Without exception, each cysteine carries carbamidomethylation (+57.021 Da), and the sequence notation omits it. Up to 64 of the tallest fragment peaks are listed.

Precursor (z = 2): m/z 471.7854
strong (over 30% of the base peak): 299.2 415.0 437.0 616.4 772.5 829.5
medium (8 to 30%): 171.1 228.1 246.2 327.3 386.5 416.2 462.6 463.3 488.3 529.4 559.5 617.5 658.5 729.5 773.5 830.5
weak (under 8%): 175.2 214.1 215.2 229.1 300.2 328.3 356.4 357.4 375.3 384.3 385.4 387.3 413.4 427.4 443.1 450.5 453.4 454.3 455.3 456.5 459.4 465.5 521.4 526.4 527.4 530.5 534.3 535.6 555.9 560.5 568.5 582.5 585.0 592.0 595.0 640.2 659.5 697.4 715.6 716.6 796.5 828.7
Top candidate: IGGVGALEVK, confident
Calculated monoisotopic mass: 941.5546 Da | Cleavages seen: 9 of 9 | Protein match: Alpha-tectorin (Tecta, O08523) | Neutral mass: 941.556 Da
Assignments:
- y(2) +VK, 246.2
- y(3) +E, 375.3
- y(4) +L, 488.3
- y(5) +A, 559.5
- y(6) +G, 616.4
- y(7) +V, 715.6
- y(8) +G, 772.5
- y(9) +G, 829.5
- b(2) +IG, 171.1
- b(3) +G, 228.1
- b(4) +V, 327.3
- b(5) +G, 384.3
- b(6) +A, 455.3
- b(7) +L, 568.5
- b(8) +E, 697.4
- b(9) +V, 796.5
- a(4), 299.2
- p-H2O++, 462.6
- y(5) isotope, 560.5
- y(6) isotope, 617.5
- y(8) isotope, 773.5
- y(9) isotope, 830.5

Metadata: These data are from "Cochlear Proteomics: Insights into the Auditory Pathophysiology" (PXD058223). The sample was sourced from Mus musculus. Cochlear proteomes of adult mice with normal hearing and with noise-induced hearing loss (after 130 dB SPL white noise) were compared, with neonatal mice as a third group. The aim was to find proteins and pathways linked to hearing loss and regeneration. Digestion protease: trypsin. Acquisition: CID on LTQ Orbitrap Velos. MS2 resolution: low (0.5 m/z tolerance).